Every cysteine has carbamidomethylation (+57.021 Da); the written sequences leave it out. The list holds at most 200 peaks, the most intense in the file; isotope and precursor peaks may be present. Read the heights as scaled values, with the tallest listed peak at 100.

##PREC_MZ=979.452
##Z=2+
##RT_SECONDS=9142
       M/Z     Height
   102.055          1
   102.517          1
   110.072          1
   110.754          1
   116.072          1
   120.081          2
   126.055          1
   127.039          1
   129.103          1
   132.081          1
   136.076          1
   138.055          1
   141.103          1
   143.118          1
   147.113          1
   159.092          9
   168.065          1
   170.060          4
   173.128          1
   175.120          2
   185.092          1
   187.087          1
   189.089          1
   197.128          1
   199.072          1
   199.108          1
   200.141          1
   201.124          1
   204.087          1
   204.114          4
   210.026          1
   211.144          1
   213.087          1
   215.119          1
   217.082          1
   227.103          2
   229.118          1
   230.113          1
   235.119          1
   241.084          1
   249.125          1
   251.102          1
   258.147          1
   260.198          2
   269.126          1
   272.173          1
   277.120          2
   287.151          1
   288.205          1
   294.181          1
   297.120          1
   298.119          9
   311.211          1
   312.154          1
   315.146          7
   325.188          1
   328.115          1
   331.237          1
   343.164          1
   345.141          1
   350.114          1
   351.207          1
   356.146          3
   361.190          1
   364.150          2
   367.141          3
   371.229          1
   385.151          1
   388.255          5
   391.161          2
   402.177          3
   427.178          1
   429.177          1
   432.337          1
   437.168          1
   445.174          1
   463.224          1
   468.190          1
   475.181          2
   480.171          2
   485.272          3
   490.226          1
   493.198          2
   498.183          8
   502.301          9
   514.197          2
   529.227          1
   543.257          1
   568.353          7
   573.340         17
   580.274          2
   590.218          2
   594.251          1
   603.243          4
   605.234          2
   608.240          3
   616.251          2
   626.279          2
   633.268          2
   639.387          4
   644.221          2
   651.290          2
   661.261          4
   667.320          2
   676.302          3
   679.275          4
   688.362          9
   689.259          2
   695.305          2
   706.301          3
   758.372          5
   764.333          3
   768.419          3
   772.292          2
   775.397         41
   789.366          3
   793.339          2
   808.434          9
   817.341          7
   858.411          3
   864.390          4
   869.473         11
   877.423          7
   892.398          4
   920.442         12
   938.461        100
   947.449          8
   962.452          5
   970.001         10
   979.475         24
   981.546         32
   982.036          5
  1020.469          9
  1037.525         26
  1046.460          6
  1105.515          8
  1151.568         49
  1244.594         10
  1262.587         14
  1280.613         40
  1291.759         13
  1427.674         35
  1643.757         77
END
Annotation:
147.113 → y(1) +K
260.198 → y(2) +L
331.237 → y(3) +A
388.255 → y(4) +G
502.301 → y(5) +N
573.340 → y(6) +A
688.362 → y(7) +D
775.397 → y(8) +S
938.461 → y(9) +Y
1037.525 → y(10) +V
1151.568 → y(11) +N
1280.613 → y(12) +E
1427.674 → y(13) +F
1643.757 → y(15) +SE
315.146 → b(2) +WQ
402.177 → b(3) +S
129.103 → y(1)-H2O
371.229 → y(4)-NH3
485.272 → y(5)-NH3
758.372 → y(8)-NH3
920.442 → y(9)-H2O
1262.587 → y(12)-H2O
298.119 → b(2)-NH3
385.151 → b(3)-NH3
514.197 → b(4)-NH3
661.261 → b(5)-NH3
287.151 → a(2)
189.089 → int. SE-CO
199.072 → int. SE-H2O
217.082 → int. SE
249.125 → int. EF-CO
251.102 → int. YS
277.120 → int. EF
343.164 → int. ENV
345.141 → int. QSE
364.150 → int. SEF
391.161 → int. FEN
437.168 → int. YSDA
102.055 → Imm-E
120.081 → Imm-F
136.076 → Imm-Y
159.092 → Imm-W
Peptide candidates: {"WQSEFENVYSDANGALK": 0.99}
PTMs: none | Calculated monoisotopic mass: 1956.8854 Da | Backbone bonds with an ion: 15 of 16 | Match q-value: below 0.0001 | Species: Toxoplasma gondii | Measured neutral mass: 1956.889 Da

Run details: Species listed for the study: Homo sapiens and Toxoplasma gondii RH. Sample details: strain: RH AP2XII-1 mAID / AP2XI-2 mAID; material: infected human foreskin fibroblast cells; genotype: AP2XII-1 and AP2XI-2 conditional double knockdown (auxin-inducible degron); treatment: indole-3-acetic acid (AP2 depletion); time: 48 h; medium: DMEM with 10% fetal bovine serum. Enzyme: trypsin. Tandem mass spectra were obtained on Q Exactive HF.